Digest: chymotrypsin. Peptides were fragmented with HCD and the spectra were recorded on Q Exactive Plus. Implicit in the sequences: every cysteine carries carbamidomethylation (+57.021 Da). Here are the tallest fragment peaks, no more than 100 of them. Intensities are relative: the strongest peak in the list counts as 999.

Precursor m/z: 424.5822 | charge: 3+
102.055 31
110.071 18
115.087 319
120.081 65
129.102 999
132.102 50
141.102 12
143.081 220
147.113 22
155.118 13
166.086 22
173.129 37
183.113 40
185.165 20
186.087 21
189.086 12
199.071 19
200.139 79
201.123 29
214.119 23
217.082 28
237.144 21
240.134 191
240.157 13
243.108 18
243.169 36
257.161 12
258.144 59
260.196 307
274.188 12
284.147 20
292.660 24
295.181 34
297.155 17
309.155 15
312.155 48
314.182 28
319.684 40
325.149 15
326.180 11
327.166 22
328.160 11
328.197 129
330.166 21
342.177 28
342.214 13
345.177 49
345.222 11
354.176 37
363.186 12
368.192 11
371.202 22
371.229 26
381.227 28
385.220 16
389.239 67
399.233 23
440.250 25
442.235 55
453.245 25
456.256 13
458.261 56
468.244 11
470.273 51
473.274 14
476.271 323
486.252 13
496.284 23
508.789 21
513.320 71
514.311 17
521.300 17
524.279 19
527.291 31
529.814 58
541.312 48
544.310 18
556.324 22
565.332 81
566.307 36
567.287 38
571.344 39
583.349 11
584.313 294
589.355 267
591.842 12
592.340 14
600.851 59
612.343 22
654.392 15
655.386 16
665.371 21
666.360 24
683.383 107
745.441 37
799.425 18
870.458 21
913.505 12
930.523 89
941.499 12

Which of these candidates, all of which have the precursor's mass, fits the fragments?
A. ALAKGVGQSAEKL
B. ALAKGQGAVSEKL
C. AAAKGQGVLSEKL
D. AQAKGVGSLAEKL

Best fit: C

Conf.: 0.99
Fragment annotation:
y4 476.27
a2 115.09
y2 260.20
b7 584.31
y5 589.36
b2 143.08
internal-EK-H2O 240.13
internal-AAKG 328.20
b8 683.38
y9 930.52
y11++ 565.33
internal-AK 200.14
y3 389.24
y12++ 600.85
internal-EK 258.14
y10++ 529.81
y4-H2O 458.26
y1 132.10
internal-SEK 345.18
internal-LSE-H2O 312.16
internal-LS-H2O 183.11
y5-H2O 571.34
b7-NH3 567.29
y7 745.44
internal-LS-CO 173.13
b7-H2O 566.31
y2-NH3 243.17
y5++ 295.18
b6 527.29
imm. E 102.06
internal-LS 201.12
internal-SE 217.08
internal-GQGV 342.18
internal-KGQ 314.18
b5-H2O 381.23
y3-H2O 371.23
b7++ 292.66
b8-NH3 666.36
b3 214.12
b5 399.23
internal-KGQG 371.20
internal-SEK-H2O 327.17
y11-H2O++ 556.32
internal-GQ 186.09
b8-H2O 665.37
internal-LSE 330.17
b7-NH3++ 284.15
internal-SE-H2O 199.07
internal-GQG 243.11
y10-NH3++ 521.30
a8 655.39
internal-AKGQ 385.22
y12-NH3++ 592.34
b4 342.21
internal-SE-CO 189.09
y9-NH3 913.51
internal-AKG 257.16
y12-H2O++ 591.84